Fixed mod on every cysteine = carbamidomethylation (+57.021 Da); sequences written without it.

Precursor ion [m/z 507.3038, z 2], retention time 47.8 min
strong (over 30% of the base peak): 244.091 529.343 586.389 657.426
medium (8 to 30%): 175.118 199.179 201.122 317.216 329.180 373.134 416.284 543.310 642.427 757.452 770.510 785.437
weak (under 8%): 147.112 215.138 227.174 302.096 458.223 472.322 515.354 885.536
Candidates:
#1 AGDIAAVVGLK, 99%
Modifications: none
Molecular formula: C45H80N12O14
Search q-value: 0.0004
Residues whose order the peaks leave open: A1-G2, G9-L10
Peak annotations: 147.112 (y1); 244.091 (b3); 317.216 (y3); 416.284 (y4); 515.354 (y5); 586.389 (y6); 657.426 (y7); 770.510 (y8); 885.536 (y9)

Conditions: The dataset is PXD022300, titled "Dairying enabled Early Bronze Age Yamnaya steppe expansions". The proteins underwent trypsin digestion. Instrument used: Q Exactive HF.